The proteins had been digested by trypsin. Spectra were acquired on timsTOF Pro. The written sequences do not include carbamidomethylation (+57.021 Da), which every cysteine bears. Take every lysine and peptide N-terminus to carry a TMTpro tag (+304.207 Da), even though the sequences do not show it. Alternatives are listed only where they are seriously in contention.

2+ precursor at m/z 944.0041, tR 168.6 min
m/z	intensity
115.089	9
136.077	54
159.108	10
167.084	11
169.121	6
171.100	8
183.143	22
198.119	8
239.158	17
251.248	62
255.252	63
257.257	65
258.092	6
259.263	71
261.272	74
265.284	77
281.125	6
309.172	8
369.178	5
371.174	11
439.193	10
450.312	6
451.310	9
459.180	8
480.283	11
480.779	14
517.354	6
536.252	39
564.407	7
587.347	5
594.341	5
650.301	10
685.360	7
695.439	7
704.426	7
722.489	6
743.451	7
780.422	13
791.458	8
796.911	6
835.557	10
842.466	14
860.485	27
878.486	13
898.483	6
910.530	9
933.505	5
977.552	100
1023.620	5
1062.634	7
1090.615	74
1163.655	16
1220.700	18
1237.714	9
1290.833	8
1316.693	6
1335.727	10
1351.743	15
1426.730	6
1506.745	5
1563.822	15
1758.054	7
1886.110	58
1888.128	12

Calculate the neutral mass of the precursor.
Subtract 1.00728 from the m/z and multiply the result by 2: 1885.994 Da.

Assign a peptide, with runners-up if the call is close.
- AISQSSVIFNPCLF - very high

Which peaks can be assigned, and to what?
b7: 977.552
y4: 536.252
b6-H2O: 860.485
b9-NH3: 1220.700
b10: 1351.743
b6: 878.486
int(PCL): 371.174
y3: 439.193
y5: 650.301
b9: 1237.714
b5: 791.458
b4: 704.426